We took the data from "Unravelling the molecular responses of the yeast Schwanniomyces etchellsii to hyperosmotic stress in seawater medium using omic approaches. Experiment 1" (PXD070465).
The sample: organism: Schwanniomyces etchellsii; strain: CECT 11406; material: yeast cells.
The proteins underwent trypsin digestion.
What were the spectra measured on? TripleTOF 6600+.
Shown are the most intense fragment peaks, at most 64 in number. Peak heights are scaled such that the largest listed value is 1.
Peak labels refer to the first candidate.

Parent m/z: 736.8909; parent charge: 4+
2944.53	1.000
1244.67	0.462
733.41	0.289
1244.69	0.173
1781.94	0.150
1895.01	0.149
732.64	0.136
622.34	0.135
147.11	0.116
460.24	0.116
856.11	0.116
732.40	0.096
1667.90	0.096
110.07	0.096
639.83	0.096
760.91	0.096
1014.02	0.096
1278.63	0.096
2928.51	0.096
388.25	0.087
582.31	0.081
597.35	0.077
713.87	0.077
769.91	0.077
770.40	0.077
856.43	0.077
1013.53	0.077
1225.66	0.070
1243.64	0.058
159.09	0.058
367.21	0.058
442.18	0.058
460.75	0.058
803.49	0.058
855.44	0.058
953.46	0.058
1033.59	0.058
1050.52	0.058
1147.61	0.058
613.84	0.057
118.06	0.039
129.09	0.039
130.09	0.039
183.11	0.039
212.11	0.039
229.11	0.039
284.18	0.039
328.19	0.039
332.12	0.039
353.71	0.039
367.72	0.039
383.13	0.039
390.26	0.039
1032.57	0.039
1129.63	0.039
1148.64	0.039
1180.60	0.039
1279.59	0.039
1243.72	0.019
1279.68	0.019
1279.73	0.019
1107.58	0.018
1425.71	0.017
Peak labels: 147.11 = y1; 1180.60 = y11; 1425.71 = y14; 769.91 = y15++; 1781.94 = y17; 1895.01 = y18; 1013.53 = y19++; 733.41 = b7; 367.21 = b7++; 460.24 = b8++; 1050.52 = b9; 582.31 = b10++; 1278.63 = b11; 639.83 = b11++; 855.44 = b24+++; 130.09 = y1-NH3; 760.91 = y15-H2O++; 732.40 = parent-H2O++++; 732.64 = parent-NH3++++; 2944.53 = parent; 110.07 = Imm-H
Suggested sequence: RLAAPSHWMLDKLSGTYAPRPSAGPHK
Certainty: probable
Other contenders: none
Modified residues: none
Backbone bonds with an ion: 10 of 26
Neutral mass: 2943.534 Da